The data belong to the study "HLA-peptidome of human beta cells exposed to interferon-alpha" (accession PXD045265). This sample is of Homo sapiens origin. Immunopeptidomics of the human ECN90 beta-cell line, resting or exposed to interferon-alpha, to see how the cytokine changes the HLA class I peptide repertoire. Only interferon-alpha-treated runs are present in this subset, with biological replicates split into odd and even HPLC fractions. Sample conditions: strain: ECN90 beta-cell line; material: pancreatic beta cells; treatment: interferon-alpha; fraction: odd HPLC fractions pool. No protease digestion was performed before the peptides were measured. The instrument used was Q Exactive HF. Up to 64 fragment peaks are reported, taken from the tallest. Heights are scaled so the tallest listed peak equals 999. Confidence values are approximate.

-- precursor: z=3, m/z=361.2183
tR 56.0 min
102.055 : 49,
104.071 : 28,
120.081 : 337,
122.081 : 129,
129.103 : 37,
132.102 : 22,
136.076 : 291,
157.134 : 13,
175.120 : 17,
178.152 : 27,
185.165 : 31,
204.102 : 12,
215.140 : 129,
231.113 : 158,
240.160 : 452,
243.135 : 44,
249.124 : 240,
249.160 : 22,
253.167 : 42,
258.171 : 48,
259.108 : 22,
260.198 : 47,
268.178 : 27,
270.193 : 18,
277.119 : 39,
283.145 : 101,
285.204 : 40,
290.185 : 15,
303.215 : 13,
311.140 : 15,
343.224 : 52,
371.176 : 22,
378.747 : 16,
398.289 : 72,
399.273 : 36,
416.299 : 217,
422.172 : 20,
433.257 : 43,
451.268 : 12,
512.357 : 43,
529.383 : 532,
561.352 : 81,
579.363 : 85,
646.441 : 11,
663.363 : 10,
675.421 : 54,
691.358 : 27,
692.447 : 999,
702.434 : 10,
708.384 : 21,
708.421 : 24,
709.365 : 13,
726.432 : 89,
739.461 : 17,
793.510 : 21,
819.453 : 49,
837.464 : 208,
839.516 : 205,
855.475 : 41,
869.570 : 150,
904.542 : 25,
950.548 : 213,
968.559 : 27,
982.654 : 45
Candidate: LEFYLRKI
Conf.: 99%
Alternatives: none in contention
Share of listed intensity explained: 66%; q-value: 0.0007; Neutral mass: 1080.633 Da; Order not fixed by the main ion series: none
Annotation:
102.055: E immonium
120.081: F immonium
132.102: y(1)
136.076: Y immonium
215.140: a(2)
243.135: b(2)
249.124: int(EF-CO)
259.108: int(EF-H2O)
260.198: y(2)
270.193: int(LR)
277.119: int(EF)
283.145: int(FY-CO)
285.204: int(RK)
311.140: int(FY)
398.289: y(3)-H2O
399.273: y(3)-NH3
416.299: y(3)
433.257: int(YLR)
512.357: y(4)-NH3
529.383: y(4)
561.352: int(YLRK)
675.421: y(5)-NH3
692.447: y(5)
839.516: y(6)
950.548: b(7)
968.559: y(7)